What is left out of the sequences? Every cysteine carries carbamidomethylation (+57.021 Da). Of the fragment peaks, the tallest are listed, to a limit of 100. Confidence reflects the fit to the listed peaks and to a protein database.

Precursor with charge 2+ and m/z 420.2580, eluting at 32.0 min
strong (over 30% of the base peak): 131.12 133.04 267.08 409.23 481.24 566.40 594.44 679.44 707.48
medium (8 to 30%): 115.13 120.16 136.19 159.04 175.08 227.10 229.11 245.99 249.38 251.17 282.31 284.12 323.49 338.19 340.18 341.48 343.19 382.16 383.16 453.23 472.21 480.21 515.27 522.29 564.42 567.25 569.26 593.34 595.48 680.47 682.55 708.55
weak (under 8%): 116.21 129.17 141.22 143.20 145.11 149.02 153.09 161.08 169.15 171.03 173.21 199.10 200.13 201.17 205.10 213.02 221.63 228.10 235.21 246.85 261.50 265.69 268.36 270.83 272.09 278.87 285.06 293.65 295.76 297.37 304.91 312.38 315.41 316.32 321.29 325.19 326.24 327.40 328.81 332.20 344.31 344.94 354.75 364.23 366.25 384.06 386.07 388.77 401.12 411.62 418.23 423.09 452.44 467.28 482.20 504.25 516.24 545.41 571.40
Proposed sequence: RPAGVLLN
Match probability: 90%
Molecular formula: C37H66N12O10 | Monoisotopic mass: 838.5025 Da | Precursor error: -1.2 ppm | Share of listed intensity explained: 34% | Bonds covered: 5 of 7 | Protein's organism: Methylorubrum extorquens | Order taken from the database: R1-A3
Assigned peaks:
a1 129.17
y1 133.04
y2-17 229.11
y2 245.99
b3 325.19
b4-18 364.23
b4 382.16
a5 453.23
b5 481.24
b5 iso1 482.20
y5 515.27
y5 iso1 516.24
y6-17 569.26
b6 594.44
b6 iso1 595.48
b7 707.48
b7 iso1 708.55

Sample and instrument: Sample source (organism): Methylorubrum extorquens PA1. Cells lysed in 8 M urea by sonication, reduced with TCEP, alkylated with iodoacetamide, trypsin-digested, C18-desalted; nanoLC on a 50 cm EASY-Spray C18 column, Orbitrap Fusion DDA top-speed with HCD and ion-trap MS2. Cleaved with trypsin. Peptides were fragmented with HCD and the spectra were recorded on Orbitrap Fusion. Fragment m/z values are accurate only to about 0.5.